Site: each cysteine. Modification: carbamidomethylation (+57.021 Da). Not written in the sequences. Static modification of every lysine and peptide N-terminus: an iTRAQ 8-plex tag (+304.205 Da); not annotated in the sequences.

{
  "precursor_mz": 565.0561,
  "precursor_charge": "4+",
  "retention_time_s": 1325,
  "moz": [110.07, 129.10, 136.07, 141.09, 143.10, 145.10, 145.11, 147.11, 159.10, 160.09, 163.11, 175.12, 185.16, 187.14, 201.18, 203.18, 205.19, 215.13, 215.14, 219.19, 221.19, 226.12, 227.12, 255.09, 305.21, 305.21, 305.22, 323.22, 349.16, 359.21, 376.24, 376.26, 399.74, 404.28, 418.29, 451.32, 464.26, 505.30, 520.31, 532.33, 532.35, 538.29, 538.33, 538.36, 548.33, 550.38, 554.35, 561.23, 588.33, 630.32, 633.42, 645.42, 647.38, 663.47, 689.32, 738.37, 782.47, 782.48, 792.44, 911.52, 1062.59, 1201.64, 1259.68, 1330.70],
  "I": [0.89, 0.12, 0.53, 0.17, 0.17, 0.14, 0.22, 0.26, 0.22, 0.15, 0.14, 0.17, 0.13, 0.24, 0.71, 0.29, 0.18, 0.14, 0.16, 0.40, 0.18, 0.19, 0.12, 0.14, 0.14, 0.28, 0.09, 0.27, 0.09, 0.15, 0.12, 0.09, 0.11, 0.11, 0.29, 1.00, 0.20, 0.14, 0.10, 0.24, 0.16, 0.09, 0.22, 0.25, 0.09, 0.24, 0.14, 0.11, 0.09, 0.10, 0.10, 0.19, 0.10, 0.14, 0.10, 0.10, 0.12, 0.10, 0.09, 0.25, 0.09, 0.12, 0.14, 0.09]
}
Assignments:
m/z 451.32: y1
m/z 538.36: y2
m/z 399.74: y4 2+
m/z 464.26: y5 2+
m/z 738.37: y10 2+
m/z 418.29: b1
m/z 532.33: b2
m/z 645.42: b3
m/z 782.48: b4
m/z 911.52: b5
m/z 1259.68: b8
m/z 1330.70: b9
m/z 110.07: imm H
m/z 136.07: imm Y
Rank 1: LNIHEYQGAELM(ox)SK
Match confidence: almost certain
Modified residues: oxidation on M12
Molecular formula: C85[13C]14H161N25[15N]2O30S
Theoretical neutral mass: 2256.2034 Da
Precursor error: -3.6 ppm
Intensity explained: 35%
Order taken from the database: Y6-G8, L11-M12

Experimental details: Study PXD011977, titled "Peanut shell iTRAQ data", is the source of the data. Material from Arachis hypogaea was analysed. Recorded for this sample: run type: fraction series; material: shell; extract: high-pH reversed-phase peptide fraction; itraq channels: mixed treatment conditions. Peptides were generated by digestion with trypsin. Run on TripleTOF 5600.